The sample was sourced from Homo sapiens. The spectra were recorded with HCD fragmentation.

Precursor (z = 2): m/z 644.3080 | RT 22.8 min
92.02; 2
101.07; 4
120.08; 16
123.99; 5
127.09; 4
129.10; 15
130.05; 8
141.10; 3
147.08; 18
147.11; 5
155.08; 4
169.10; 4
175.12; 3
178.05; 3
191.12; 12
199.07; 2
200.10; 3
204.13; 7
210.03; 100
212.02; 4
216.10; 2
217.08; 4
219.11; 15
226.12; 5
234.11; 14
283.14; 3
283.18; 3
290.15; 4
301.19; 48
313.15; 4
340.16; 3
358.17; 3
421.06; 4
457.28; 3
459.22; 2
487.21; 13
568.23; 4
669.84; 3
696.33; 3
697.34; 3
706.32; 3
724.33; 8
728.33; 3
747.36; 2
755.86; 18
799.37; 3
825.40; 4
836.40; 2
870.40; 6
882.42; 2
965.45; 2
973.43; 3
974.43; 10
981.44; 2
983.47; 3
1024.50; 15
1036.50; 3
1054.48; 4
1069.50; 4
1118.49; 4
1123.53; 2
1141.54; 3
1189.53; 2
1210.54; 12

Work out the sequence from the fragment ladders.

Neutral precursor mass: 1286.601 Da, from m/z 644.3080 at charge 2+.

Series: y; read from: C-terminus; start: water plus a proton (19.018):
y1 147.08: +128.06 = Q
y2 234.11: +87.03 = S
y? 728.33: +494.22 = unidentified residues
y? 799.37: +71.04 = A
y? 870.40: +71.03 = A
y? 1069.50: +199.10 = possibly A + Q
From the last y ion up to MH+: 218.11 = possibly A + F

b series, N-terminal residue first, counted from a proton (1.007):
b2 219.11: +218.10 = possibly A + F
b3 290.15: +71.04 = A
b? 697.34: +407.19 = unidentified residues
b? 825.40: +128.06 = Q
b? 882.42: +57.02 = G
b? 983.47: +101.05 = T
b? 1141.54: +158.07 = possibly A + S, or G + T
Taking water and the last b ion from MH+ leaves 128.06 = Q

The complement of y 870.40 lies 128.07 from b 290.15: Q
The complement of y 728.33 lies 137.05 from b 697.34: H
The complement of y 234.11 lies 71.04 from b 983.47: A

Partial sequence: [gap 218.10]AQAAHQGTASQ.

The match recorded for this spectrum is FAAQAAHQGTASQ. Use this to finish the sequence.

218.10: FA, 218.106 by calculation
Its calculated mass is 1286.600 Da, and the precursor gives 1286.601.

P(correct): 99%
Assignments: 101.07 (imm Q), 120.08 (imm F), 130.05 (y1-17), 147.08 (y1), 191.12 (a2), 216.10 (y2-18), 217.08 (y2-17), 219.11 (b2), 234.11 (y2), 290.15 (b3), 358.17 (QGTA internal), 697.34 (b7), 728.33 (y7), 799.37 (y8), 825.40 (b8), 870.40 (y9), 882.42 (b9), 965.45 (b10-18), 981.44 (y10-17), 983.47 (b10), 1036.50 (b11-18), 1069.50 (y11), 1123.53 (b12-18), 1141.54 (b12)